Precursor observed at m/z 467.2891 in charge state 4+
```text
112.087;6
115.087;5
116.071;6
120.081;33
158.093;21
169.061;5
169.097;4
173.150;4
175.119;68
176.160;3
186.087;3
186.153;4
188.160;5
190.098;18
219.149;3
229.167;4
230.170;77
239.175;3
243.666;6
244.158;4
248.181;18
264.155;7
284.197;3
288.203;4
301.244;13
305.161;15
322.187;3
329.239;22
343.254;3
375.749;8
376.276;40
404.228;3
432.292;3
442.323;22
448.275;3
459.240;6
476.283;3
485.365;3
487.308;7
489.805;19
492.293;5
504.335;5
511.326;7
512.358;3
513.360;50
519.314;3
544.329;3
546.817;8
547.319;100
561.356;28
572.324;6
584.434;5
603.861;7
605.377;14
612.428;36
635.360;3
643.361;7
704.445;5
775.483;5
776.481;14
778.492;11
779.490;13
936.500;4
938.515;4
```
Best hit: (tmt)-YK(tmt)LDDIVGQK(tmt) [very strong, 99%]
Error: +2.3 ppm; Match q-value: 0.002; Order taken from the database: Y1-K2
Identified fragments:
mz,ion
230.170,intact tag
244.158,y2-NH3++
375.749,b2++
376.276,y1
432.292,b3++
487.308,y2-NH3
489.805,b4++
504.335,y2
544.329,y3-NH3
547.319,b5++
561.356,y3
603.861,b6++

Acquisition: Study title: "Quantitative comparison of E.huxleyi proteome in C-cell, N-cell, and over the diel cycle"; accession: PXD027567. The biological source of the sample is Emiliania huxleyi. Digestion protease: trypsin. Acquisition: HCD on Q Exactive HF.